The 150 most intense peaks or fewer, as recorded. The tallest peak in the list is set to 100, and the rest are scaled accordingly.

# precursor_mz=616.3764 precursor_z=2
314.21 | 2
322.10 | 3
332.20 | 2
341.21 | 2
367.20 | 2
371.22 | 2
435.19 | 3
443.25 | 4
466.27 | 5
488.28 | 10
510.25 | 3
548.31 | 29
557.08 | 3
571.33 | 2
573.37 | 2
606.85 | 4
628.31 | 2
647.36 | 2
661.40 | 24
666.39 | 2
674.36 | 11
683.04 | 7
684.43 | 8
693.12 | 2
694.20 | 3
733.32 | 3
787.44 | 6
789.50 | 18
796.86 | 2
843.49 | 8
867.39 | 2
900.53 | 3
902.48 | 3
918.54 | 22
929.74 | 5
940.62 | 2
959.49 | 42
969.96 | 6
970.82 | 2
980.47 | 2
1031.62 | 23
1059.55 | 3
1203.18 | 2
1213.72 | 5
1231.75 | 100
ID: SLIEKLPYIR
Conf.: 0.99
Competing matches: n/a
Modified residues: none; Molecular formula: C58H98N14O15; Precursor mass error: +3.8 ppm; Matched intensity: 59%; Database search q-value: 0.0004; Protein match: Elicitin-like protein (P43SY_001929, A0AAD5MAG7); Precursor neutral mass: 1230.738 Da; Residues the ladder does not order: S1-L2, P7-R10
Annotation: y4 = 548.31, y5 = 661.40, y6 = 789.50, y7 = 918.54, y8 = 1031.62, b3 = 314.21, b4 = 443.25, b6 = 684.43, y7-H2O = 900.53, prec = 1231.75

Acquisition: The material is from Pythium sp. PV So7. The sample: strain: Pi-S; material: cell-free culture filtrate; medium: Sabouraud dextrose broth; time: 7 days; treatment: 37 °C (body temperature). The sample was digested using trypsin. Mass spectrometer used: Bruker Daltonics micrOTOF series.